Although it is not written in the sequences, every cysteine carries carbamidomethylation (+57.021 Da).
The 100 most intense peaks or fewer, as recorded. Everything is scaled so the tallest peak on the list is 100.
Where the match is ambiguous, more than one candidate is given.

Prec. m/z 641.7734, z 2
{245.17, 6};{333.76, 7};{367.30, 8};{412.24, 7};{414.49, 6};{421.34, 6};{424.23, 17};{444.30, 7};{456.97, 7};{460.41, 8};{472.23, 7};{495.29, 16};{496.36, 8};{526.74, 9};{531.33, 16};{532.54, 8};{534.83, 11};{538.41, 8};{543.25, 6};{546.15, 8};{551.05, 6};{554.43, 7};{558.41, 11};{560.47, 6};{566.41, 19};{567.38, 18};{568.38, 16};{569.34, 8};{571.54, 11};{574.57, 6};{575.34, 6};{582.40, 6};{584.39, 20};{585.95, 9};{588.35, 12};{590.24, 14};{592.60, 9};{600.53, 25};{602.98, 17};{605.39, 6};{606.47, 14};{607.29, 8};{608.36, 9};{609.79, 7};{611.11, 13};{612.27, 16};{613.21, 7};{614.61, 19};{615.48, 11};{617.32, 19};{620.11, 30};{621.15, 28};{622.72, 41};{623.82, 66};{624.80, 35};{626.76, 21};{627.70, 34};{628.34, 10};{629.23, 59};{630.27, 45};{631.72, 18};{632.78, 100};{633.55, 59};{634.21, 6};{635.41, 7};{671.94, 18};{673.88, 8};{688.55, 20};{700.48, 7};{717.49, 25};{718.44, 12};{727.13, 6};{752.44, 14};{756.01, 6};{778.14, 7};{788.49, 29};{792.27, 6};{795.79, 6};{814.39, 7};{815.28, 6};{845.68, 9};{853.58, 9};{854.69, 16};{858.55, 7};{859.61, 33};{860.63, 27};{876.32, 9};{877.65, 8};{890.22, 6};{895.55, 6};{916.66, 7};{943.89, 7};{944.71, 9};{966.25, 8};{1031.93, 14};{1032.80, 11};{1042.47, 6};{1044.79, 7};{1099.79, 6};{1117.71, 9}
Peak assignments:
* 367.30 = y4+
* 424.23 = y5+
* 495.29 = y6+
* 566.41 = y7+
* 752.44 = y8+
* 460.41 = b4+
* 531.33 = b5+
* 717.49 = b6+
* 788.49 = b7+
* 859.61 = b8+
* 916.66 = b9+
* 1117.71 = b12+
* 700.48 = b6-NH3+
* 1042.47 = b11-H2O+
* 632.78 = parent-H2O++
* 718.44 = b6+ isotope
Hits: {"SKDEAWAAGGSGM(ox)": "99%"}
PTMs: oxidation on M13
Molecular formula: C52H79N15O21S
Theoretical neutral mass: 1281.5296 Da
Mass error: +2.1 ppm
Bonds covered: 7 of 12
Termini: one end was not made by the enzyme

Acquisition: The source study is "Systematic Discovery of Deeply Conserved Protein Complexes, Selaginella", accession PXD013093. Taxon: Selaginella moellendorffii. Recorded for this sample: run type: fraction series; material: green tissue; extract: native protein extract, size exclusion chromatography; fraction: SEC fraction 30. Proteins were digested with trypsin. Which instrument? Orbitrap Fusion Lumos. Fragment m/z values are accurate only to about 0.5.